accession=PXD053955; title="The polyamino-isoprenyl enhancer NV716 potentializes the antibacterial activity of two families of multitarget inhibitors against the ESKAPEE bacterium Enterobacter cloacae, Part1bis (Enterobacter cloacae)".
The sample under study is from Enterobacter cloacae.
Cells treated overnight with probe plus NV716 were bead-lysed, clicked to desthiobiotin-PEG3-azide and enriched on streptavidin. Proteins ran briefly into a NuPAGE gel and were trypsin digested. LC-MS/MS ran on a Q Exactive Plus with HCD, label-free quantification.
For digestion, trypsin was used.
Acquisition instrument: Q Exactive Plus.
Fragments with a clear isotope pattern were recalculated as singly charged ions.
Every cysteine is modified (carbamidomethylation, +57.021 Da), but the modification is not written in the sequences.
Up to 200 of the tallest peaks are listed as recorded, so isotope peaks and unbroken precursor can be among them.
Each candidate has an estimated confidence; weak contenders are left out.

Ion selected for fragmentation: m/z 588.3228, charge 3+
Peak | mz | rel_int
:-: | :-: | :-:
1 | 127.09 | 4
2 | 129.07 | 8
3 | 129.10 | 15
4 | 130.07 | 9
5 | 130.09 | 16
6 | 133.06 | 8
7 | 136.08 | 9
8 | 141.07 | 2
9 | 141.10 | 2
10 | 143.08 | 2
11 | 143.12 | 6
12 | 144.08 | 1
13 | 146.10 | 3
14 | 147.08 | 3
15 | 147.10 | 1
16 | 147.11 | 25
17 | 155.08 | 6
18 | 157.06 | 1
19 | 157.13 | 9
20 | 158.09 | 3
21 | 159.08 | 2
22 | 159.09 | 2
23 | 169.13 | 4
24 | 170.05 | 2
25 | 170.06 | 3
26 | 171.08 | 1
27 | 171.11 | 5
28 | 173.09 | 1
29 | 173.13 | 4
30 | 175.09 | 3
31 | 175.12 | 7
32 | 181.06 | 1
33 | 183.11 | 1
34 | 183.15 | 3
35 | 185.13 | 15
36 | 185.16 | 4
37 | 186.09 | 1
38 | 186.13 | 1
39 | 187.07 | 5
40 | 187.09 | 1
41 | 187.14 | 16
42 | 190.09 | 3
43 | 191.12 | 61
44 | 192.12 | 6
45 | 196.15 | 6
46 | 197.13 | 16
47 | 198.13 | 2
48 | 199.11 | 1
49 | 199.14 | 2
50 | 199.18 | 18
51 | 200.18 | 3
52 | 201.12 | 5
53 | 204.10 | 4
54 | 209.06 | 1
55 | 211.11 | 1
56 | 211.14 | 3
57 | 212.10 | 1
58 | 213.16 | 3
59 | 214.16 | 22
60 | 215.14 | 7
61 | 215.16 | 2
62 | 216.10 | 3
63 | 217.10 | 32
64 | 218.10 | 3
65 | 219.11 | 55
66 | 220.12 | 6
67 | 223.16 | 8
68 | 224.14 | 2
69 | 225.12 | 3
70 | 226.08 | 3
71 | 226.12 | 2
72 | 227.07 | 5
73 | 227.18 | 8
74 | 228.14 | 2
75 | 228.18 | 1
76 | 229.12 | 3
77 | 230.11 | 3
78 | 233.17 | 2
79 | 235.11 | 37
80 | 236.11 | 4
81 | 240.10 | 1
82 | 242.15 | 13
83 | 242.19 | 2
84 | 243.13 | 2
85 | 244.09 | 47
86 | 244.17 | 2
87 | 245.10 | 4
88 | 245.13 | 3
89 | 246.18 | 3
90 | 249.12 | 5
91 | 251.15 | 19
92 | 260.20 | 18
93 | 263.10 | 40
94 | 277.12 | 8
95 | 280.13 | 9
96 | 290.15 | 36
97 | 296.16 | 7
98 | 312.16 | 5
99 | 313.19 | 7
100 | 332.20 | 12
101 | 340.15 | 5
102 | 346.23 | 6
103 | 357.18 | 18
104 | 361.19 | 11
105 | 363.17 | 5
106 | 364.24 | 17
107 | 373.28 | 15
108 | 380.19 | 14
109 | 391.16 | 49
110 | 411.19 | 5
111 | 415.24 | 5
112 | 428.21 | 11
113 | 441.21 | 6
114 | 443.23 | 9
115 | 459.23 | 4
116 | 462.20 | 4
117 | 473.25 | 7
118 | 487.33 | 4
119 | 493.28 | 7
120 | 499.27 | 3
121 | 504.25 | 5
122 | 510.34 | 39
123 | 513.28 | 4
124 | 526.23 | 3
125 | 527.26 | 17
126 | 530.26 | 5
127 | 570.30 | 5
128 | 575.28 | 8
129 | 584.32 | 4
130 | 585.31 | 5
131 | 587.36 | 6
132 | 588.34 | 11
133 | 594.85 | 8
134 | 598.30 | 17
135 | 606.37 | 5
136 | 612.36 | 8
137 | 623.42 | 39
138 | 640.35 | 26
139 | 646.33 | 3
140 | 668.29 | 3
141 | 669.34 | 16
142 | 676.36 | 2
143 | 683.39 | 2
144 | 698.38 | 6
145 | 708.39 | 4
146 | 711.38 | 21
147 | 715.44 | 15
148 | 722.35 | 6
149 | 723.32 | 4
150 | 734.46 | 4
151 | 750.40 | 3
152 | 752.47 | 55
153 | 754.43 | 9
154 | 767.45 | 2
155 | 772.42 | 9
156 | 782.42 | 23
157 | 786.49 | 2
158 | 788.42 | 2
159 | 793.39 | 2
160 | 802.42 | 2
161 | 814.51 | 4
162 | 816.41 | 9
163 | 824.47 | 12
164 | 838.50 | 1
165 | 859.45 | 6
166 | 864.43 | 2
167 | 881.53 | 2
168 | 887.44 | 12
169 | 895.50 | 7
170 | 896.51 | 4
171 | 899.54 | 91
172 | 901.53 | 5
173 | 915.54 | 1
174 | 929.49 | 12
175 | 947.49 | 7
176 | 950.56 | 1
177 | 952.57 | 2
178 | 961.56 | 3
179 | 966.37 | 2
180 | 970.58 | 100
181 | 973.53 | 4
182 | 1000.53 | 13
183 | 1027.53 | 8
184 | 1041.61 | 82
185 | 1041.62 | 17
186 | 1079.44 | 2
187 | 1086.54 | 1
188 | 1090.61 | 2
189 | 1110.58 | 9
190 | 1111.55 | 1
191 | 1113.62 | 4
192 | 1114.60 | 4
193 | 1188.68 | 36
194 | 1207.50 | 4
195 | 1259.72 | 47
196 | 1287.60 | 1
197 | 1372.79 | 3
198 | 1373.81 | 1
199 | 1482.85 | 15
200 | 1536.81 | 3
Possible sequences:
* FDQIAFAAFELHILK: 99%
PTMs: none; Monoisotopic mass: 1761.9454 Da; Error: +0.7 ppm; Matched intensity: 64%; Bond coverage: 13 of 14; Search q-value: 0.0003; Neutral mass: 1761.947 Da
Peak assignments: y1 147.11 | y2 260.20 | y3 373.28 | y3²⁺ 187.14 | y4 510.34 | y5 623.42 | y6 752.47 | y7 899.54 | y8 970.58 | y9 1041.61 | y10 1188.68 | y10²⁺ 594.85 | y11 1259.72 | y12 1372.79 | b2 263.10 | b3 391.16 | b4 504.25 | b5 575.28 | b6 722.35 | b7 793.39 | b8 864.43 | y1-H2O 129.10 | y1-NH3 130.09 | y2-H2O 242.19 | y6-H2O 734.46 | y7-H2O 881.53 | y13-H2O 1482.85 | a2 235.11 | a3 363.17 | internal AA 143.08 | internal IA-CO 157.13 | internal IA 185.13 | internal AF-CO 191.12 | internal IL-CO 199.18 | internal QI-CO 214.16 | internal EL-CO 215.14 | internal DQ-CO 216.10 | internal AF 219.11 | internal LH-CO 223.16 | internal EL-H2O 225.12 | internal IL 227.18 | internal QI 242.15 | internal EL 243.13 | internal DQ 244.09 | internal FE-CO 249.12 | internal LH 251.15 | internal FE 277.12 | internal AFA 290.15 | internal QIA 313.19 | internal IAF 332.20 | internal DQI 357.18 | internal AFAA 361.19 | internal LHI 364.24 | internal ELH 380.19 | internal DQIA 428.21 | internal ELHI 493.28 | internal FELH 527.26 | internal IA isotope 186.13 | internal AF-CO isotope 192.12 | internal IL-CO isotope 200.18 | internal QI-CO isotope 215.16 | internal AF isotope 220.12 | internal IL isotope 228.18 | a2 isotope 236.11 | internal DQ isotope 245.10 | y12 isotope 1373.81